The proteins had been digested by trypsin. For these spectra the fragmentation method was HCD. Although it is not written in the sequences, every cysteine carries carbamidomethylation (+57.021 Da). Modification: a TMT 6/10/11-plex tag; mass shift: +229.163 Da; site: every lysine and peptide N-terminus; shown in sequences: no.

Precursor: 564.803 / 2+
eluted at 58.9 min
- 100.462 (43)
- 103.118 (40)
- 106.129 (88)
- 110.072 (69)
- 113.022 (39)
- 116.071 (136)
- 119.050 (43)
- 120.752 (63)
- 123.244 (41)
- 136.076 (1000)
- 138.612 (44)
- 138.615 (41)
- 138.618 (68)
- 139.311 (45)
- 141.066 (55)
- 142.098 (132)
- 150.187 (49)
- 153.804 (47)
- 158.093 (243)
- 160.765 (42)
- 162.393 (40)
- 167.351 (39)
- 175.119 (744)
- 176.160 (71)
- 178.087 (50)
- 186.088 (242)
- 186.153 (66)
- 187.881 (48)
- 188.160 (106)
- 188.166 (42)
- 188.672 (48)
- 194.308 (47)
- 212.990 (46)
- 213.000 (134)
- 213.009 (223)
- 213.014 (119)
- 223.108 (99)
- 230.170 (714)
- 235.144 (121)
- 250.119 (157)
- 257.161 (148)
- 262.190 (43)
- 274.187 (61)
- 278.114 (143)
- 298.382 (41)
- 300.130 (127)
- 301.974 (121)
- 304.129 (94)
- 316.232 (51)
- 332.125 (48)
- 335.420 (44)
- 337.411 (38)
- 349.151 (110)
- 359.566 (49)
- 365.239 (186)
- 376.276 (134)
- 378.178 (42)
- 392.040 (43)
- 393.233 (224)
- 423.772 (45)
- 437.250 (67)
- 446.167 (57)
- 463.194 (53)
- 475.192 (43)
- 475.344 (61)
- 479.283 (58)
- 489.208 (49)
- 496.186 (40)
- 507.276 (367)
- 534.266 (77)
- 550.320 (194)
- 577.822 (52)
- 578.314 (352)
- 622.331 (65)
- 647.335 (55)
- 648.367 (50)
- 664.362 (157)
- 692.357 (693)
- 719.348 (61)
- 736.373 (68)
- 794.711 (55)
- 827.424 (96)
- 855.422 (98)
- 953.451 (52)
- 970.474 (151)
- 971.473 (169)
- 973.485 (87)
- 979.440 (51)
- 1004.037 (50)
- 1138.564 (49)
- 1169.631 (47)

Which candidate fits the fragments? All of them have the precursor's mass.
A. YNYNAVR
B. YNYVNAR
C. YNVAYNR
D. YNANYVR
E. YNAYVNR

Option: D; peptide: YNANYVR. The matched b and y ions number 7 for A, 5 for B, 5 for C, 10 for D and 6 for E.

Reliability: high
Fragment annotation: 136.08 Y immonium, 175.12 y1, 230.17 cleaved tag, 692.36 b4, 507.28 b2, 578.31 b3, 158.09 y1-17, 186.09 NA internal, 393.23 b1, 550.32 a3, 365.24 a1, 250.12 NY-28 internal, 664.36 a4, 257.16 y2-17, 278.11 NY internal, 300.13 NAN internal, 349.15 ANY internal, 855.42 b5, 827.42 a5, 534.27 y4-17, 736.37 y6, 437.25 y3, 622.33 y5, 719.35 y6-17, 274.19 y2, 479.28 a2, 463.19 NANY internal